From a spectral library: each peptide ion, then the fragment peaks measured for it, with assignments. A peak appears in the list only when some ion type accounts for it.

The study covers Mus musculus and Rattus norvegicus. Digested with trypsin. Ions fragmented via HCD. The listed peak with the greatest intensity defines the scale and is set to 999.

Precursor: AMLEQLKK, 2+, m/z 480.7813
101.071 , 141 imm. Q
102.055 , 182 imm. E
104.053 , 260 imm. M
129.102 , 999 y1-H2O
130.086 , 355 y1-NH3
147.112 , 527 y1
175.090 , 871 a2
203.084 , 408 b2
275.208 , 212 y2
316.167 , 89 b3
371.190 , 276 internal-LEQ
379.740 , 176 y6++
388.294 , 109 y3
471.779 , 121 precursor-H2O++
484.278 , 84 internal-LEQL
499.323 , 75 y4-NH3
516.349 , 266 y4
627.379 , 94 y5-H2O
645.391 , 401 y5
758.474 , 897 y6
889.509 , 110 y7
Confidence: very high, 99%